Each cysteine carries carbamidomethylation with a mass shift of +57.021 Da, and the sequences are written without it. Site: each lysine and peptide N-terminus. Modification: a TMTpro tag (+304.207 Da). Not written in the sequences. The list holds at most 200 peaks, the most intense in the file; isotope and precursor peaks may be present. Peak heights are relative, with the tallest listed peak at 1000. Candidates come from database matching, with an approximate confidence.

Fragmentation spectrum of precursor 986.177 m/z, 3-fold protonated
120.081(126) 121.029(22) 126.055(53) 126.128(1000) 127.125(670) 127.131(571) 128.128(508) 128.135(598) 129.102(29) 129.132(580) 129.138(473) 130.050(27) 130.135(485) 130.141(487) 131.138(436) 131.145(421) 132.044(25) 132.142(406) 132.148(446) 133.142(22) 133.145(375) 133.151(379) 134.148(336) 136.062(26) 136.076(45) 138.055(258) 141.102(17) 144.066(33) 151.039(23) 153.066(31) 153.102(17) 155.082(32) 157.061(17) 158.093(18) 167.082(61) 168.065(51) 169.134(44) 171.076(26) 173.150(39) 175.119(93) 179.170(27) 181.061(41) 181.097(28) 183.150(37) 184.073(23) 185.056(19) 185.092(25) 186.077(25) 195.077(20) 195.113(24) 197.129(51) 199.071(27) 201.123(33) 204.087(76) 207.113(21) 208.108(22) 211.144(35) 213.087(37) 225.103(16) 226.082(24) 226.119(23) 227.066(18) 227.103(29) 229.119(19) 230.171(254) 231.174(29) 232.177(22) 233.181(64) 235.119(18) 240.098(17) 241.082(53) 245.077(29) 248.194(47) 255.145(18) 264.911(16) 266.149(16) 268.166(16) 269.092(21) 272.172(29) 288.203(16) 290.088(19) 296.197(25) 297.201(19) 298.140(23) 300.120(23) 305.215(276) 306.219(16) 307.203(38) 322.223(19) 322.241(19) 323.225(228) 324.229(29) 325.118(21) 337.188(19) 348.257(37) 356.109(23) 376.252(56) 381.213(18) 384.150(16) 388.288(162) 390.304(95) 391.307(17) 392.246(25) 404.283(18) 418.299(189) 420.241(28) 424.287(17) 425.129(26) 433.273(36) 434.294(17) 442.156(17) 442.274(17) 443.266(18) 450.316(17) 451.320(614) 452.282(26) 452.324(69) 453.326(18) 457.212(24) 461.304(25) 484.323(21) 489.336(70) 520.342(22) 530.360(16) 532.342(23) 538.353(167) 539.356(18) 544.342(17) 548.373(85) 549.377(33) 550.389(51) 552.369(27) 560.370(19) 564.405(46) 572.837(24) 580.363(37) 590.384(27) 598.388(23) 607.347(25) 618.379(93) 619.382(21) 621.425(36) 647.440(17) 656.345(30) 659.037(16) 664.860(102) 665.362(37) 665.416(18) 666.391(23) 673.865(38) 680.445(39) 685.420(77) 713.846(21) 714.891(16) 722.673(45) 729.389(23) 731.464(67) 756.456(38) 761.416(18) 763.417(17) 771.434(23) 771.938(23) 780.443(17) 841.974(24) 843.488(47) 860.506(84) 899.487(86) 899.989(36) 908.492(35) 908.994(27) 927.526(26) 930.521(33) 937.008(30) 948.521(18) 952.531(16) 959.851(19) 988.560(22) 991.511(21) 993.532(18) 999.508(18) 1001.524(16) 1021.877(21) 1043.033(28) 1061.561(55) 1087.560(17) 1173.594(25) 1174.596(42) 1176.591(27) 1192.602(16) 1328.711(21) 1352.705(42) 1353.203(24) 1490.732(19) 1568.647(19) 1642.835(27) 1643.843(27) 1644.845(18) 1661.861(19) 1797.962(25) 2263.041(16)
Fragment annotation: 120.081 is imm. F; 126.128 is reporter; 127.125 is reporter; 127.131 is reporter; 128.128 is reporter; 128.135 is reporter; 129.132 is reporter; 129.138 is reporter; 130.135 is reporter; 130.141 is reporter; 131.138 is reporter; 131.145 is reporter; 132.142 is reporter; 132.148 is reporter; 133.142 is reporter; 133.145 is reporter; 133.151 is reporter; 134.148 is reporter; 305.215 is cleaved tag; 306.219 is cleaved tag 13C; 390.304 is a1; 391.307 is a1 13C; 418.299 is b1; 434.294 is y1-NH3; 451.320 is y1; 452.324 is y1 13C; 453.326 is y1 13C2; 489.336 is b2; 520.342 is y2-H2O; 538.353 is y2; 539.356 is y2 13C; 572.837 is b7++; 590.384 is a3; 607.347 is b8-H3PO4++; 618.379 is b3; 619.382 is b3 13C; 664.860 is b9-H3PO4++; 665.362 is b9-H3PO4++ 13C; 685.420 is y3; 713.846 is b9++; 731.464 is b4; 756.456 is y4; 841.974 is b12-H3PO4++; 843.488 is y5; 860.506 is b5; 899.487 is b13-H3PO4++; 899.989 is b13-H3PO4++ 13C; 930.521 is y6; 988.560 is b6; 1061.561 is y7; 1087.560 is b17-H3PO4++; 1176.591 is y8; 1328.711 is b9-H3PO4; 1797.962 is b13-H3PO4
First choice: LAELEQRS[Phospho]DQLLDMSSAFSK
Confidence: near certain
Other candidates: -
Chemical formula: C112[13C]14H209N28[15N]4O44PS; Bond coverage: 16 of 19; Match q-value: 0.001; Observed mass: 2955.509 Da

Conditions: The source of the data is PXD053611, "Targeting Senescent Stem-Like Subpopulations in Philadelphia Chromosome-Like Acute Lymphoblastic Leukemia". Origin (species): Mus musculus. Sample conditions: run type: fraction series; material: leukemia cells from xenograft; health: CRLF2-rearranged Ph-like B-cell acute lymphoblastic leukemia; treatment: ruxolitinib in vivo; extract: TiO2 phosphopeptide enrichment; mixed channels: ruxolitinib 0, 3, 7, 28, 56 days in two xenograft models; fraction: 20. Protein digestion was performed with trypsin. Spectra from Q Exactive HF, fragmentation method HCD.